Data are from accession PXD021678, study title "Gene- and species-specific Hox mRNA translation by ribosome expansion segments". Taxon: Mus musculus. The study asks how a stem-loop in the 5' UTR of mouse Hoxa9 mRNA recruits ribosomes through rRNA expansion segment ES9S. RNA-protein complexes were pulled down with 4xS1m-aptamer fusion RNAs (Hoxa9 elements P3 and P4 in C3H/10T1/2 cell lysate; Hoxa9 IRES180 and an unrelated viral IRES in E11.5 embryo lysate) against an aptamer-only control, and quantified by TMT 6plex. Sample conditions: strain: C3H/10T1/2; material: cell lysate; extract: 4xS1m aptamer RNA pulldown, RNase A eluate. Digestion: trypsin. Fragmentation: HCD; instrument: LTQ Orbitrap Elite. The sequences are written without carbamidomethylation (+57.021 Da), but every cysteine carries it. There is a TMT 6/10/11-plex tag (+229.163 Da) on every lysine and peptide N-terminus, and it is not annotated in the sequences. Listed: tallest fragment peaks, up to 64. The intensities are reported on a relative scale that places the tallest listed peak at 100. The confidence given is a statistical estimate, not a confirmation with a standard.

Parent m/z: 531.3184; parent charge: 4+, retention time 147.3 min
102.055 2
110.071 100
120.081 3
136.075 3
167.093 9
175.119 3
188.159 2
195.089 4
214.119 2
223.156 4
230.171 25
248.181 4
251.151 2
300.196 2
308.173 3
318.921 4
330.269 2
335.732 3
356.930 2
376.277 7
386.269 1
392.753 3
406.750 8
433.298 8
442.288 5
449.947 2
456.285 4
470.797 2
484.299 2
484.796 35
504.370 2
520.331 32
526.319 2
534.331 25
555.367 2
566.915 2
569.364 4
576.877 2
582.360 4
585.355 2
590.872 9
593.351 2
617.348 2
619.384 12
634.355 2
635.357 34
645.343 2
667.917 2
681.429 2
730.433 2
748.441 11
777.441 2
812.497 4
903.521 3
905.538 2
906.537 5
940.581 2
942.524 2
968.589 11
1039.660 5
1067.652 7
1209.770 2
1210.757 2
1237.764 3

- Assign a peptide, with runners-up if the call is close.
  RVNVNVGVLGHIDSGK
Confidence in the match: 0.99

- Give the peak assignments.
  Imm-H (110.071); int(GH-CO) (167.093); int(GH) (195.089); int(VN) (214.119); int(HI-CO) (223.156); cleaved tag (230.171); int(HI) (251.151); b3^2 (300.196); int(LGH) (308.173); y1 (376.277); b1 (386.269); b5^2 (406.750); y2 (433.298); b6^2 (456.285); b7^2 (484.796); y3 (520.331); b8^2 (534.331); b3-NH3 (582.360); b9^2 (590.872); y4-H2O (617.348); b10^2 (619.384); y4 (635.357); b4-NH3 (681.429); y5-H2O (730.433); y5 (748.441); b5 (812.497); y7 (942.524); b7 (968.589); a8 (1039.660); b8 (1067.652); a10 (1209.770); b10 (1237.764)